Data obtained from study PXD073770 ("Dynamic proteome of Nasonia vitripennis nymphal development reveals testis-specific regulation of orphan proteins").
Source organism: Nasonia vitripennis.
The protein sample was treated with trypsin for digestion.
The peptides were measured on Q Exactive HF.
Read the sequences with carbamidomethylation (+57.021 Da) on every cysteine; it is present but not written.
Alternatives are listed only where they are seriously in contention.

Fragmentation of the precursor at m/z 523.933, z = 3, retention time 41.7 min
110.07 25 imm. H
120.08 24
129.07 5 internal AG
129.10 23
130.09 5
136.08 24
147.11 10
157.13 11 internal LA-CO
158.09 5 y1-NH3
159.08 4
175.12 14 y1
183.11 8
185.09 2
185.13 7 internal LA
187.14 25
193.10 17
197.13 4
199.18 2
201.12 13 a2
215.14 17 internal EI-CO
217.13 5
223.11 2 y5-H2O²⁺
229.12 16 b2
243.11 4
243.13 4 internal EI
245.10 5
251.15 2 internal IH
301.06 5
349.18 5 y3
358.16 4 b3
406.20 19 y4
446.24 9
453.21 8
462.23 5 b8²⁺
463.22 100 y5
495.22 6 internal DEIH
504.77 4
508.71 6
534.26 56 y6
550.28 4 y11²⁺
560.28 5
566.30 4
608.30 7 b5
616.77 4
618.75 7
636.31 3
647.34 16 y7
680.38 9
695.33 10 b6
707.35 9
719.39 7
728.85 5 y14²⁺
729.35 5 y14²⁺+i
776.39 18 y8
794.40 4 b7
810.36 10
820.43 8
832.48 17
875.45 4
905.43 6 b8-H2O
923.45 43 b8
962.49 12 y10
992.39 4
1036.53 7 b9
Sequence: LDEIHSVELAGGSSR 99%
Modifications: none
Elemental formula: C65H108N20O25
Calculated mass: 1568.7794 Da
Matched intensity: 61%
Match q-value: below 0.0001
Observed mass: 1568.777 Da
Order not shown by the fragments: none